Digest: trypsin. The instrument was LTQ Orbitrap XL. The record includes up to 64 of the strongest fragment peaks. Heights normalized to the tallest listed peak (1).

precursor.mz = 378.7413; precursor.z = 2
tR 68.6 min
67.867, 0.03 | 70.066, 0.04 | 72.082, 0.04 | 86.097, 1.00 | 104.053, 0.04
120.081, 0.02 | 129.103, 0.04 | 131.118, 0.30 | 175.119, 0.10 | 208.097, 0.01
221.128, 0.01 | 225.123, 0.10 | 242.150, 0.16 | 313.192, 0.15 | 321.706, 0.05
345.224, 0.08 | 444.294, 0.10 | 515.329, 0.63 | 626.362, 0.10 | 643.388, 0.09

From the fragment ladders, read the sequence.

Charge 2+ and m/z 378.7413 put the neutral mass of the precursor at 755.468 Da.

y series, read from the C-terminus, beginning at water plus a proton (19.018):
y1 175.119: +156.101 = R
y3 345.224: +170.105 = a gap consistent with A + V, or G + L/I
y4 444.294: +99.070 = V
y5 515.329: +71.035 = A
y6 643.388: +128.059 = Q
The gap from the last y ion to the whole peptide (MH+) is 113.09, which corresponds to L/I

These steps get as far as LQAV{170.105}R, leaving the gaps open. I and L are not distinguished.

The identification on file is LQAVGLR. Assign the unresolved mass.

GL weighs 170.106, for the gap of 170.105.
Total: 755.465 Da calculated, 755.468 Da from the precursor.

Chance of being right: 0.99
Peaks accounted for:
V immonium 72.08
L/I immonium 86.10
y1 175.12
b2-NH3 225.12
b2 242.15
y3 345.22
y4 444.29
y5 515.33
y6-NH3 626.36
y6 643.39